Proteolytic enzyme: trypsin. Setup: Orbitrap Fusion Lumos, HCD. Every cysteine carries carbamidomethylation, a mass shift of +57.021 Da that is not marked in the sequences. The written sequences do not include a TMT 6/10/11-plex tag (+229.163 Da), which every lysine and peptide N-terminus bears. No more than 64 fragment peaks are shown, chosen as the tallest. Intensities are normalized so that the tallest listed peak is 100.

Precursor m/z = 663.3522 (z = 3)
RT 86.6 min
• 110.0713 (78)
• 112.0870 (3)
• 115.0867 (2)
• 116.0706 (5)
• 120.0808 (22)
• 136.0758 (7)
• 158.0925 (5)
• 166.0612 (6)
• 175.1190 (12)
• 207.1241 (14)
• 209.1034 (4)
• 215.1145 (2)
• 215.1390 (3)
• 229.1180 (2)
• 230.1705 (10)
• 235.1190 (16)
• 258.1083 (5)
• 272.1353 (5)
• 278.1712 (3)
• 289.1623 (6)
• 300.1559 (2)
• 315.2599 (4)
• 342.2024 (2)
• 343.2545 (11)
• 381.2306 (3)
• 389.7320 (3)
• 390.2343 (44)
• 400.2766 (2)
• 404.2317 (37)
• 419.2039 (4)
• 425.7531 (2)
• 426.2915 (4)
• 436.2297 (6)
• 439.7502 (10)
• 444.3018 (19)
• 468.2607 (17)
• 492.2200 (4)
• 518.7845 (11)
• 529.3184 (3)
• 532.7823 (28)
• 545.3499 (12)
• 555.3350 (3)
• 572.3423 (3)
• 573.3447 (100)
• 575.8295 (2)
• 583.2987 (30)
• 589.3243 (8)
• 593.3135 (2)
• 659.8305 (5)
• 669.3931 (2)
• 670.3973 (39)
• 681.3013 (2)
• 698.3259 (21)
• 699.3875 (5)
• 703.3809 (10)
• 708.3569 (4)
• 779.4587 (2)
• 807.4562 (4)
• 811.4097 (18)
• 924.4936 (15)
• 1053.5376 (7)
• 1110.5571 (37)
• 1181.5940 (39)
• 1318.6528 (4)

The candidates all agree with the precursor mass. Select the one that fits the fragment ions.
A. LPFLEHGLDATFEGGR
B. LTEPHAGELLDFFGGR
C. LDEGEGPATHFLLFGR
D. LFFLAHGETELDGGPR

Answer: B

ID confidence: near certain, 99%
Peak labels:
175.1190  y1
289.1623  y3
436.2297  y4
583.2987  y5
698.3259  y6
811.4097  y7
924.4936  y8
1053.5376  y9
1110.5571  y10
1181.5940  y11
1318.6528  y12
659.8305  y12^2+
708.3569  y13^2+
343.2545  b1
444.3018  b2
573.3447  b3
670.3973  b4
807.4562  b5
404.2317  b5^2+
439.7502  b6^2+
468.2607  b7^2+
532.7823  b8^2+
589.3243  b9^2+
703.3809  b11^2+
158.0925  y1-NH3
215.1145  y2-NH3
272.1353  y3-NH3
419.2039  y4-NH3
681.3013  y6-NH3
426.2915  b2-H2O
555.3350  b3-H2O
315.2599  a1
545.3499  a3
779.4587  a5
207.1241  int PH-CO
209.1034  int HA
229.1180  int LD
235.1190  int PH
258.1083  int AGE
300.1559  int GEL
342.2024  int LLD
492.2200  int PHAGE
110.0713  imm H
112.0870  imm R-NH3
120.0808  imm F
230.1705  tag ion